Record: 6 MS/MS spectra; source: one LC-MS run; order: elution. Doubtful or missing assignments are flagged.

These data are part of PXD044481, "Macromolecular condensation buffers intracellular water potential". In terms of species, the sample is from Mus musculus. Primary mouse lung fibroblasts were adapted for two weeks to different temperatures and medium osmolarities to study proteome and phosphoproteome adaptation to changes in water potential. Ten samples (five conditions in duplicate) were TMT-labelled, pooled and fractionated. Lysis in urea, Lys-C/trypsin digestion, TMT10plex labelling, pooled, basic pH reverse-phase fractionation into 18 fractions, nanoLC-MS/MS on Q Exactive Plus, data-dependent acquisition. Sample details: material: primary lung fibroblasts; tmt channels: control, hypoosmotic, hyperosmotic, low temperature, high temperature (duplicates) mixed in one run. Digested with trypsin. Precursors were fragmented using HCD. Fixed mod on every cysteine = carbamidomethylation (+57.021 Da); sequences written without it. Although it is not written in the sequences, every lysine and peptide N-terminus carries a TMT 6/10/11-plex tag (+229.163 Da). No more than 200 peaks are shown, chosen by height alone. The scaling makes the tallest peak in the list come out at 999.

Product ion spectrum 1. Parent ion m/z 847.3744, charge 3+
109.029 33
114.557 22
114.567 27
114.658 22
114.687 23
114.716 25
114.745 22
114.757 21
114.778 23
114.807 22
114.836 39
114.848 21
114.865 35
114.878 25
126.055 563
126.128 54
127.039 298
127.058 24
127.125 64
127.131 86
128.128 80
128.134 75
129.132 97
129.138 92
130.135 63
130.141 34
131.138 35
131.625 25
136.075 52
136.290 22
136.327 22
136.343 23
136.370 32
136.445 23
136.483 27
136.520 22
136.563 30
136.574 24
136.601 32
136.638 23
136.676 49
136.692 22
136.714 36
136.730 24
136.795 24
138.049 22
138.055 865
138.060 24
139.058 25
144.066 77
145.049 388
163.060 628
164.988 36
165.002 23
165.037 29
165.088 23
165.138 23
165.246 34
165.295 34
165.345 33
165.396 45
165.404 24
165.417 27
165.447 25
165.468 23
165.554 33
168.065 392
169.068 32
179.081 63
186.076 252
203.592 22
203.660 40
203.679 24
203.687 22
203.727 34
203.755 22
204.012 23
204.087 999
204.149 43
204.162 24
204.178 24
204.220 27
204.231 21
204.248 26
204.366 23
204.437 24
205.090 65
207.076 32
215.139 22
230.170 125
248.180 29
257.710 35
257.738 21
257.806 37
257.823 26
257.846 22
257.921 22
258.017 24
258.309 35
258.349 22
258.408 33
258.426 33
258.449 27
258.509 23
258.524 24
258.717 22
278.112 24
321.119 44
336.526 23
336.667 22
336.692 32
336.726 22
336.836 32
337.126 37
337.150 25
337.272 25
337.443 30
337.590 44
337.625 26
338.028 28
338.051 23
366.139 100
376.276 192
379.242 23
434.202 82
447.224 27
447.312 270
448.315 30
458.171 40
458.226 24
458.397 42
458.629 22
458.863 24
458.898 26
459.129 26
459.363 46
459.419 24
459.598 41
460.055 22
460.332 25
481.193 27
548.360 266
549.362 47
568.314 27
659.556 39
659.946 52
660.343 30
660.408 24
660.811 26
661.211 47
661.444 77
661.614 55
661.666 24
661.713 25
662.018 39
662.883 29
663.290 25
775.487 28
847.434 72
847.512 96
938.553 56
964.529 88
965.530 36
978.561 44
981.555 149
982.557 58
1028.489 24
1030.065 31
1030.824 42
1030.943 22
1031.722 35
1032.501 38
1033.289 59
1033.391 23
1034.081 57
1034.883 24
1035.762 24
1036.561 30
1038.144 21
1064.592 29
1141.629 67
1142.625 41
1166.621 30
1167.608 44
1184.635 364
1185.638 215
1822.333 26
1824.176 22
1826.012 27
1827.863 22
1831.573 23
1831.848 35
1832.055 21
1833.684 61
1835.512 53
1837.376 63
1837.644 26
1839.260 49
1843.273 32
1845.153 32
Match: none found

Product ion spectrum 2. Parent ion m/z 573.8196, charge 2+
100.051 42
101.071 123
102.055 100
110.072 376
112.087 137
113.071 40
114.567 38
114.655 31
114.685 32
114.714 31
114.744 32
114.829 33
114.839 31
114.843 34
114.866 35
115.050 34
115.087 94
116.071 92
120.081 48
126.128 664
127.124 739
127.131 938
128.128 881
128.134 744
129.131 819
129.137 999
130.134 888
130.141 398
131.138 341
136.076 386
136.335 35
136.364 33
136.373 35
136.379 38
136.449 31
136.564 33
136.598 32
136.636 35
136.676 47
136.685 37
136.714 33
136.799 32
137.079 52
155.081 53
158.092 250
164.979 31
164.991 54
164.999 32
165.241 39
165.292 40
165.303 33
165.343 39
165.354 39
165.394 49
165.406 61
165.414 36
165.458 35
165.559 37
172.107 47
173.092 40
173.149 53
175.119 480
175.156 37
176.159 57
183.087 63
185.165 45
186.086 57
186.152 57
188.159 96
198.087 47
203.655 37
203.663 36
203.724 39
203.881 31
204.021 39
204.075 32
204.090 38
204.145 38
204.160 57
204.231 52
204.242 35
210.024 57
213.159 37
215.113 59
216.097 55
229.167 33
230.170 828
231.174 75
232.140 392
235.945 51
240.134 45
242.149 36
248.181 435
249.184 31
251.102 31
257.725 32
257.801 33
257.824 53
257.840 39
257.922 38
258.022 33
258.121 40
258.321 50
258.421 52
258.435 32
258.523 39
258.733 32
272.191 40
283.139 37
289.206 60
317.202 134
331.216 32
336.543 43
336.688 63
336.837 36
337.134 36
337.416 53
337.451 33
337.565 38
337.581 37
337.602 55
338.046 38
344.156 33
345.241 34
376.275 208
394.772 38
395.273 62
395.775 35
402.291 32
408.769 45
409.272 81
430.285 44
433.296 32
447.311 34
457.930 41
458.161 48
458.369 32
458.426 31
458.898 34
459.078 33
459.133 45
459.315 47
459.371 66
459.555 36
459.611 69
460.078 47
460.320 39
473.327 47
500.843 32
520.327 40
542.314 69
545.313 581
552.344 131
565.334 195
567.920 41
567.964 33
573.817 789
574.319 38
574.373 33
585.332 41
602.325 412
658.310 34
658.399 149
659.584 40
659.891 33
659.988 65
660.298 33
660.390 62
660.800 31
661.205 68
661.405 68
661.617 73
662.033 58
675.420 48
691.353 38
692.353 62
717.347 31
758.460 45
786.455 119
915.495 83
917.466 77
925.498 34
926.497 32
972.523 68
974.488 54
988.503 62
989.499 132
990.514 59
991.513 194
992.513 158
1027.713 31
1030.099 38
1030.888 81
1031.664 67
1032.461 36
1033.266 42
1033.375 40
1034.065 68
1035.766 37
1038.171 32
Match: SLDLQEGR
Probability: 0.90
Modifications: only the fixed ones | Order not fixed by the main ion series: none
What each peak is:
- y1, 175.119
- y2, 232.140
- y5, 602.325
- y6, 717.347
- b1, 317.202
- b2, 430.285
- b3, 545.313
- b4, 658.399
- b5, 786.455
- b6, 915.495
- b7, 972.523
- y1-17, 158.092
- y2-17, 215.113
- y3-17, 344.156
- a1, 289.206
- a2, 402.291
- a5, 758.460
- p(2+), 573.817
- Q immonium, 101.071
- E immonium, 102.055
- R-17 immonium, 112.087
- intact tag, 230.170
- reporter ion, 126.128
- reporter ion, 127.124
- reporter ion, 127.131
- reporter ion, 128.128
- reporter ion, 128.134
- reporter ion, 129.131
- reporter ion, 129.137
- reporter ion, 130.134
- reporter ion, 130.141
- reporter ion, 131.138
- intact tag isotope, 231.174
- p(2+) isotope, 574.319

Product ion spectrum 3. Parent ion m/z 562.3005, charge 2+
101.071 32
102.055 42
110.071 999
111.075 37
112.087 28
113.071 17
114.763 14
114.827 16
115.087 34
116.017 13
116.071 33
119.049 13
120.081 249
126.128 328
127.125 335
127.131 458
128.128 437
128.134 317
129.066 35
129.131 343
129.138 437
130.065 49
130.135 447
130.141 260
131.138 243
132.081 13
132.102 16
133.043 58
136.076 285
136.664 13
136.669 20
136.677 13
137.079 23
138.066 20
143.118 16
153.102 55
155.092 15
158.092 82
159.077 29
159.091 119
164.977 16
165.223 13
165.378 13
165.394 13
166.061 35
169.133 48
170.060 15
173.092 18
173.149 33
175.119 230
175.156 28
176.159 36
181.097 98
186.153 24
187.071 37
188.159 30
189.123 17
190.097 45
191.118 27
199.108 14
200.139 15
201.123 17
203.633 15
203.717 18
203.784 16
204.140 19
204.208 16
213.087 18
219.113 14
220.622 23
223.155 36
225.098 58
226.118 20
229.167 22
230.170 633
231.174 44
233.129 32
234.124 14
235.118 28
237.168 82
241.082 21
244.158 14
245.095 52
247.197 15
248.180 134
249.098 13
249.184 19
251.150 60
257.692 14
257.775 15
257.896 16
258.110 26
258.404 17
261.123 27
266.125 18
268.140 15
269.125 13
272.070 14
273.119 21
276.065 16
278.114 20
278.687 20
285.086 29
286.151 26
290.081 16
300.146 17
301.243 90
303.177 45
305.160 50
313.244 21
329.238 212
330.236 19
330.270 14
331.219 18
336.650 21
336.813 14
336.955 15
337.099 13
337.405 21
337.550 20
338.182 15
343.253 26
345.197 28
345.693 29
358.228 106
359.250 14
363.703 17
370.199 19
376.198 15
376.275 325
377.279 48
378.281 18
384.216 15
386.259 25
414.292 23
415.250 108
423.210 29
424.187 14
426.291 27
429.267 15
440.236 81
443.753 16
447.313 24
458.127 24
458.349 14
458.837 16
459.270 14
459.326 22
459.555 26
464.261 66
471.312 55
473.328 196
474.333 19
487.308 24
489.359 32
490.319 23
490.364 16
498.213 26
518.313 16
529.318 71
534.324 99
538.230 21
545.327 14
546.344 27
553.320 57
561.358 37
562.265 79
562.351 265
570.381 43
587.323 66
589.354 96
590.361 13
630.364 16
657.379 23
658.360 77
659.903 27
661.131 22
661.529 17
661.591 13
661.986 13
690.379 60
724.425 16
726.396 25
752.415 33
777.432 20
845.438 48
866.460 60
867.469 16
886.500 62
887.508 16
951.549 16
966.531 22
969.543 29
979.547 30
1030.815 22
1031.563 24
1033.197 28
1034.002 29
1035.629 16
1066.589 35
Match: no reliable match

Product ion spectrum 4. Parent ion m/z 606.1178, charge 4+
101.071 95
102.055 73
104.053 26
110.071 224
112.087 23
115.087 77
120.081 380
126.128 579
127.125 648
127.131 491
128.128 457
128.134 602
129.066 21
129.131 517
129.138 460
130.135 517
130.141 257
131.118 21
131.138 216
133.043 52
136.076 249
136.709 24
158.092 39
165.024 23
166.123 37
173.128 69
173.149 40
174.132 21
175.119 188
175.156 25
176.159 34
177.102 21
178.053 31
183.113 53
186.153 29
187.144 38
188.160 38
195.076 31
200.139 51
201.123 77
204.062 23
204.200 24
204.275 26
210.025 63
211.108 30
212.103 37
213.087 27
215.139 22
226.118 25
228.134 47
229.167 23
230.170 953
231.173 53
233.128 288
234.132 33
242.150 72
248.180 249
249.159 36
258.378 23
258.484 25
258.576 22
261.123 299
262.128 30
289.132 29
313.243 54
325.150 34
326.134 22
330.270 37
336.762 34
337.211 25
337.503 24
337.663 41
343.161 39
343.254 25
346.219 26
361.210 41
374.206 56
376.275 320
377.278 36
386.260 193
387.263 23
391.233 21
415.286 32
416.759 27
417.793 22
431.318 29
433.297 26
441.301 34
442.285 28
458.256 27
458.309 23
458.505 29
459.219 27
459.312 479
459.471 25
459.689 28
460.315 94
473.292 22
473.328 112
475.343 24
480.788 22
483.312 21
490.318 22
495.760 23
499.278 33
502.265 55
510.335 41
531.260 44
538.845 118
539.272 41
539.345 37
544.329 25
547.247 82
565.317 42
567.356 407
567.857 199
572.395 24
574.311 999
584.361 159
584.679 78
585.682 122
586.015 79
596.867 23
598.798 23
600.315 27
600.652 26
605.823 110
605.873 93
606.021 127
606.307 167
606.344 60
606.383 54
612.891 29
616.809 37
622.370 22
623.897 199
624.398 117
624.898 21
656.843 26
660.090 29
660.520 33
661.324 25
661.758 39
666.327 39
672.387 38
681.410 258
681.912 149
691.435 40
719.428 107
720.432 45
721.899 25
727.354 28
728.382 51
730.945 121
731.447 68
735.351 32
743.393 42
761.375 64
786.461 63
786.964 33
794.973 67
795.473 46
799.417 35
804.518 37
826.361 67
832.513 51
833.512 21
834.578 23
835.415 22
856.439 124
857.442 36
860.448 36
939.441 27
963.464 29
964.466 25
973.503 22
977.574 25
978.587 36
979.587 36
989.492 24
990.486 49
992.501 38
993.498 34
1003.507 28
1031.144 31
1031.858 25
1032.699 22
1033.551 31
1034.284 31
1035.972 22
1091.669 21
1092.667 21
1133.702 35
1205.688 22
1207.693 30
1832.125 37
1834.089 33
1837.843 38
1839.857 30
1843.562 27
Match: unassigned

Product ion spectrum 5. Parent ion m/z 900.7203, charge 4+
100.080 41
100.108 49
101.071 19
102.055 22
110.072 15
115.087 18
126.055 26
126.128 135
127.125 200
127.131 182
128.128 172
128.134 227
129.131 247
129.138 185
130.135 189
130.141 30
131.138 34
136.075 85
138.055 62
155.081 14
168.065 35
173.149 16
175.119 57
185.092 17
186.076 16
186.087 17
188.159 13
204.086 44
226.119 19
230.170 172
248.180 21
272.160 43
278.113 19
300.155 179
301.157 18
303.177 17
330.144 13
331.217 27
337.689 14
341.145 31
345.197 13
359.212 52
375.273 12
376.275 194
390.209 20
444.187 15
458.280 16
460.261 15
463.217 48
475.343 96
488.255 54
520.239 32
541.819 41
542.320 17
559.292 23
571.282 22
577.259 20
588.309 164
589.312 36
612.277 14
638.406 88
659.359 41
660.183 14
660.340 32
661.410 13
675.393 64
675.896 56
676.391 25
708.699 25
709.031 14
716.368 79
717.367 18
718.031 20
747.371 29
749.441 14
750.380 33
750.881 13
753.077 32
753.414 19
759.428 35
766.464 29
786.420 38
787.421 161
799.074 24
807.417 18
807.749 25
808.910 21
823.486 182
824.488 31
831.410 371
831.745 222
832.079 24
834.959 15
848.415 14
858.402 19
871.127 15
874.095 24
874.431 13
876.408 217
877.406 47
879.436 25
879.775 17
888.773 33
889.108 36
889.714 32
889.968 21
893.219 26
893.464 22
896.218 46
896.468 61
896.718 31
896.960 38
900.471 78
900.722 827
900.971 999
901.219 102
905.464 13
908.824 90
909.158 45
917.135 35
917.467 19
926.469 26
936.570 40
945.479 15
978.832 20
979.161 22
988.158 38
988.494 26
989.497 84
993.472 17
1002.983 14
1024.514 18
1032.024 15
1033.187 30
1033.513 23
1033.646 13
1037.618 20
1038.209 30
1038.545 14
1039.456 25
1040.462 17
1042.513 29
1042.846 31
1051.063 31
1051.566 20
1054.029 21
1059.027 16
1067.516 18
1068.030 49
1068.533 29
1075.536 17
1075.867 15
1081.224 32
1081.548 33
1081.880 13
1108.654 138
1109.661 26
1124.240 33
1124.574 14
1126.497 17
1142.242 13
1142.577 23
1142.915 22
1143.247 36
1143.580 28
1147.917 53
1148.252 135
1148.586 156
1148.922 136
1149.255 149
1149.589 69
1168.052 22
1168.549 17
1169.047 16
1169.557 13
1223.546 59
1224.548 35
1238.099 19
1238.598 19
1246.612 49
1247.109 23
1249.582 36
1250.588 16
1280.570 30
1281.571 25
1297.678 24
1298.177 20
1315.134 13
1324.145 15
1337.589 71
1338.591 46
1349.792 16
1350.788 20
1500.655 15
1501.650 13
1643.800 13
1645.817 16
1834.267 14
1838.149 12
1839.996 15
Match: EEATSELPGAERPGRPASSPQDATIGQYVK
Probability: 0.99
Modifications: only the fixed ones | Order not fixed by the main ion series: P8-E11, P13-R15, P16-S19, P20-D22
What each peak is:
- y1, 376.275
- y2, 475.343
- y3, 638.406
- y4, 766.464
- y5, 823.486
- y6, 936.570
- y7, 1037.618
- y8, 1108.654
- y18(2+), 1051.063
- y19(3+), 753.077
- y23(3+), 871.127
- y24(3+), 908.824
- y28(3+), 1038.209
- y29(3+), 1081.224
- b1, 359.212
- b2, 488.255
- b3, 559.292
- b4, 660.340
- b5, 747.371
- b6, 876.408
- b7, 989.497
- b12(2+), 750.380
- b15(2+), 905.464
- b19(3+), 718.031
- b22(2+), 1246.612
- b22(3+), 831.410
- b24(3+), 888.773
- b25(3+), 926.469
- b26(3+), 945.479
- b27(3+), 988.158
- b28(3+), 1042.513
- b29(3+), 1075.536
- y4-17, 749.441
- y23-17(2+), 1297.678
- b6-18, 858.402
- b18-17(2+), 1024.514
- b19-17(2+), 1068.030
- b22-17(2+), 1238.099
- b24-17(2+), 1324.145
- a1, 331.217
- a2, 460.261
- a6, 848.415
- p-18(4+), 896.218
- p-17(4+), 896.468
- p(4+), 900.722
- internal-PG, 155.081
- internal-SP, 185.092
- internal-GQ, 186.087
- internal-PQ, 226.119
- internal-TIG, 272.160
- internal-PQD, 341.145
- Q immonium, 101.071
- E immonium, 102.055
- Y immonium, 136.075
- intact tag, 230.170
- reporter ion, 126.128
- reporter ion, 127.125
- reporter ion, 127.131
- reporter ion, 128.128
- reporter ion, 128.134
- reporter ion, 129.131
- reporter ion, 129.138
- reporter ion, 130.135
- reporter ion, 130.141
- reporter ion, 131.138
- b12(2+) isotope, 750.881
- y19(3+) isotope, 753.414
- y5 isotope, 824.488
- b22(3+) isotope, 831.745
- b22(3+) 2nd isotope, 832.079
- b6 isotope, 877.406
- b24(3+) isotope, 889.108
- p-17(4+) isotope, 896.718
- p(4+) isotope, 900.971
- p(4+) 2nd isotope, 901.219
- y24(3+) isotope, 909.158
- b27(3+) isotope, 988.494
- y28(3+) isotope, 1038.545
- b28(3+) isotope, 1042.846
- y18(2+) isotope, 1051.566
- b19-17(2+) isotope, 1068.533
- b29(3+) isotope, 1075.867
- y8 isotope, 1109.661
- b22-17(2+) isotope, 1238.598
- b22(2+) isotope, 1247.109
- y23-17(2+) isotope, 1298.177

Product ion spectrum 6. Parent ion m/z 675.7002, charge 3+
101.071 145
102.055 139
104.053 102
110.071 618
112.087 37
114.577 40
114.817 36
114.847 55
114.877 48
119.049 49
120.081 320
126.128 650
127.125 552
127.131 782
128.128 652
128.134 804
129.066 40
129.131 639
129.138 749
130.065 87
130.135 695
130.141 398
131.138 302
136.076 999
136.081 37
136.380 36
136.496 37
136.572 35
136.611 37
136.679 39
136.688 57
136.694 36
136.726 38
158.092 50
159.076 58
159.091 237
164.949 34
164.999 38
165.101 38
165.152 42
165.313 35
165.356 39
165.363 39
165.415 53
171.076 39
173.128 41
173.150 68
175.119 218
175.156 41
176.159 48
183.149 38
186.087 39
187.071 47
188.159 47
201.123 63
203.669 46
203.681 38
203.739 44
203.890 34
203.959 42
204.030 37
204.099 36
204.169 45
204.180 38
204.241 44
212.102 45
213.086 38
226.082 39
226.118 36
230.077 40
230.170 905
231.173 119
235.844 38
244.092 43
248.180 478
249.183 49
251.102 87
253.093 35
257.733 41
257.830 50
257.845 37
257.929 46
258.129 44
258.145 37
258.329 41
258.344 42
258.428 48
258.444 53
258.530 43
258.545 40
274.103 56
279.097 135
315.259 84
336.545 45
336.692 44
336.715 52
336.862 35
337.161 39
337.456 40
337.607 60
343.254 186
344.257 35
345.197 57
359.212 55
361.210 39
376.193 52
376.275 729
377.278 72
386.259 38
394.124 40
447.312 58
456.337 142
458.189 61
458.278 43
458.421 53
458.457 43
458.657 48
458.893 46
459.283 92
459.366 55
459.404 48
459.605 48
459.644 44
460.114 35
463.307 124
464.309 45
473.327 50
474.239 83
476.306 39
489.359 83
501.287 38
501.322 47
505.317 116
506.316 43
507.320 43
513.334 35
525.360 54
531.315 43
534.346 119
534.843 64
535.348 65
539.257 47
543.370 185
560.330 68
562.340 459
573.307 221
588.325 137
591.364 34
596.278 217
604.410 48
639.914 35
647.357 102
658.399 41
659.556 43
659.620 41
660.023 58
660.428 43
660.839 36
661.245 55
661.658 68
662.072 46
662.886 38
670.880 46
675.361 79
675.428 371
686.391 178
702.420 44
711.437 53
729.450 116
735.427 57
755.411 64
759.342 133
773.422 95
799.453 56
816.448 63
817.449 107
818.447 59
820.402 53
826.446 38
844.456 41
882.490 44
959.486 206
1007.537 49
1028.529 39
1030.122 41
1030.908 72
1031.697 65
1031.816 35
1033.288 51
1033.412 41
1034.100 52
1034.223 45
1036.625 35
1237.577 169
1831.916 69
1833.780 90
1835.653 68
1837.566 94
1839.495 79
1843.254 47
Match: DEVLSADYDLLGEK
Probability: 0.95
Modifications: only the fixed ones | Order not fixed by the main ion series: Y8-D9
What each peak is:
- y1, 376.275
- y2, 505.317
- y3, 562.340
- b1, 345.197
- b2, 474.239
- b3, 573.307
- b4, 686.391
- b5, 773.422
- b6, 844.456
- b7, 959.486
- b9, 1237.577
- y4-17, 658.399
- b5-18, 755.411
- b6-18, 826.446
- internal-SAD, 274.103
- internal-DYD, 394.124
- E immonium, 102.055
- Y immonium, 136.076
- intact tag, 230.170
- reporter ion, 126.128
- reporter ion, 127.125
- reporter ion, 127.131
- reporter ion, 128.128
- reporter ion, 128.134
- reporter ion, 129.131
- reporter ion, 129.138
- reporter ion, 130.135
- reporter ion, 130.141
- reporter ion, 131.138
- intact tag isotope, 231.173
- y1 isotope, 377.278
- y2 isotope, 506.316